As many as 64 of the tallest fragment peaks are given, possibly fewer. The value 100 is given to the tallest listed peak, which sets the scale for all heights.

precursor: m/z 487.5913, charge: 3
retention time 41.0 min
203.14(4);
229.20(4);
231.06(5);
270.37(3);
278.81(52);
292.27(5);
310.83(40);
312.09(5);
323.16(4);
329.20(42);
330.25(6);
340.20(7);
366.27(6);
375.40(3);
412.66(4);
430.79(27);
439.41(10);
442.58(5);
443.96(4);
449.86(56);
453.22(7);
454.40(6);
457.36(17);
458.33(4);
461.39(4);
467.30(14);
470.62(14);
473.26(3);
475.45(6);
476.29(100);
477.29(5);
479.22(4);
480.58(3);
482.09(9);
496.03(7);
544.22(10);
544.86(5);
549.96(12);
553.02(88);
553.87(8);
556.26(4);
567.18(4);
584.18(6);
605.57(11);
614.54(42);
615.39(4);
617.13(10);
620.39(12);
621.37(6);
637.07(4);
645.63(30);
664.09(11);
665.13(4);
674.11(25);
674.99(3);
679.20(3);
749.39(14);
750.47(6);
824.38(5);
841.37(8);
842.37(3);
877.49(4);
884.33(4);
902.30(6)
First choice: NGGKNIQEYKGPR (very strong)
Elemental formula: C62H101N21O20
Theoretical neutral mass: 1459.7532 Da
Precursor mass error: -0.8 ppm
Intensity explained: 46%
Bond coverage: 9 of 12
Protein: Protein disulfide-isomerase (KIW84_052612, A0A9D4WP68)
Residues: 116-128
Precursor neutral mass: 1459.752 Da
Order taken from the database: N5-I6, G11-R13
Fragment ions:
ion	m/z
y5++	310.83
y3+	329.20
b4-NH3+	340.20
y6++	375.40
y7++	439.41
y12+++	449.86
b5-H2O+	453.22
y4+	457.36
y4+ isotope	458.33
y9++	553.02
y10++	617.13
y5+	620.39
y5+ isotope	621.37
y11++	645.63
y12++	674.11
y6+	749.39
y6+ isotope	750.47
b8+	841.37
b8+ isotope	842.37
y7+	877.49

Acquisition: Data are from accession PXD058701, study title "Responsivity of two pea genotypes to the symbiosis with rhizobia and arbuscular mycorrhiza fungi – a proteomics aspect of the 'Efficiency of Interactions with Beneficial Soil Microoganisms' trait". Sample from Lathyrus oleraceus. Sample conditions: strain: k-3358 (low responsive); material: root; treatment: non-inoculated control; time: 4 weeks growth; medium: non-sterile soil. Cleavage enzyme: trypsin. Recorded with CID fragmentation (instrument: LTQ Orbitrap). Fragment m/z values are accurate only to about 0.5.